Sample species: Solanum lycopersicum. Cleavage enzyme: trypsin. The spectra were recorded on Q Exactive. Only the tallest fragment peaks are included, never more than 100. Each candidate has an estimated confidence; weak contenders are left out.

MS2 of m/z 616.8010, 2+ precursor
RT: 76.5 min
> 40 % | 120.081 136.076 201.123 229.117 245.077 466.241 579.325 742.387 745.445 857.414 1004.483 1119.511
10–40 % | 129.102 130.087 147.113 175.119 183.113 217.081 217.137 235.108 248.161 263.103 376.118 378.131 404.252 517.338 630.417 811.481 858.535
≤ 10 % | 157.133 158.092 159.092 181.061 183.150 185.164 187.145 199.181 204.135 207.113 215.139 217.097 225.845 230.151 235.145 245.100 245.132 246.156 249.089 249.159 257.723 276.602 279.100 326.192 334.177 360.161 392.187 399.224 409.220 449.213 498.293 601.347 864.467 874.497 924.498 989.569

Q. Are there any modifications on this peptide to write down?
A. No, none.

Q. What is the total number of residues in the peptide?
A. 10 amino acid residues.

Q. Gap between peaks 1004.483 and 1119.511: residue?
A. With a residue mass of 115.027, aspartate (D) matches the gap of 115.028.

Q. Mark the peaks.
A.
175.119 y1
246.156 y2
409.220 y3
466.241 y4
579.325 y5
742.387 y6
857.414 y7
1004.483 y8
1119.511 y9
229.117 b2
158.092 y1-NH3
449.213 y4-NH3
201.123 a2
207.113 internal YA-CO
235.108 internal YA
263.103 internal DF
279.100 internal DY
334.177 internal YLG
378.131 internal DFD
120.081 imm. F
136.076 imm. Y

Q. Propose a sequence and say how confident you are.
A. IDFDYLGYAR
Chance of being right: 0.99